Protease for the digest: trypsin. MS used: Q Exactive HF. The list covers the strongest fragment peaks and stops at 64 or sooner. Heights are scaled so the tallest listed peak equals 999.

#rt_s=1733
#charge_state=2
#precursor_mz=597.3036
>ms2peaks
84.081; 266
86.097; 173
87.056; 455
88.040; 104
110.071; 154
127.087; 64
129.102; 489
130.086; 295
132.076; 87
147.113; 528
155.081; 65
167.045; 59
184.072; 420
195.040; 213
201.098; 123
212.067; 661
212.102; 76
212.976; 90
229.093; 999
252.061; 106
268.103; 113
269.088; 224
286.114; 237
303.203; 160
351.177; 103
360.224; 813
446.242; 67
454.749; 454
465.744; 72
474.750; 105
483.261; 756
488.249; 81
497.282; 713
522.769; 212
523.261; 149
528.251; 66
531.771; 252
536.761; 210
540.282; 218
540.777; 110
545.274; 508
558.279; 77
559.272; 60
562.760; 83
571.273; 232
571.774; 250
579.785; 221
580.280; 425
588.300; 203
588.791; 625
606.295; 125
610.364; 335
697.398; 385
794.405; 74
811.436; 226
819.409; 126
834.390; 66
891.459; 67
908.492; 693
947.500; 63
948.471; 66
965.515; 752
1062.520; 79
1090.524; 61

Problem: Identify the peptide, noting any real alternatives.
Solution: NNGPNSLHGGVK
Chance of being right: 0.99
Other candidates: nothing close

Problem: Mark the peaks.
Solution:
b2 229.09
y4 360.22
y10++ 483.26
y10 965.52
y5 497.28
y9 908.49
b2-NH3 212.07
precursor-NH3++ 588.79
y1 147.11
y1-H2O 129.10
a1 87.06
y9++ 454.75
y7 697.40
y6 610.36
y1-NH3 130.09
immonium K-NH3 84.08
y11-NH3++ 531.77
b3 286.11
y8 811.44
b3-NH3 269.09
y11++ 540.28
precursor-H2O++ 588.30
immonium L/I 86.10
y3 303.20
immonium H 110.07
internal PNSLHG 606.30
a2 201.10
b3-H2O 268.10
y10-NH3++ 474.75
internal HGGV 351.18
internal PN 212.10
y9-NH3++ 446.24
y9-NH3 891.46
b8 834.39
internal GP 155.08
internal GP-CO 127.09
y10-H2O 947.50

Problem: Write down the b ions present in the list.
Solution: b2, b3 and b8.

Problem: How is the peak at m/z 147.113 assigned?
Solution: m/z 147.113 represents y1, namely the last residue (K), charge 1+.

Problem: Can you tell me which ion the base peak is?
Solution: That peak, m/z 229.093, is b2: the first 2 residues (NN), charge 1+.

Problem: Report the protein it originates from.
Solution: Galactose mutarotase (GALM, Q5EA79), residues 100 to 111.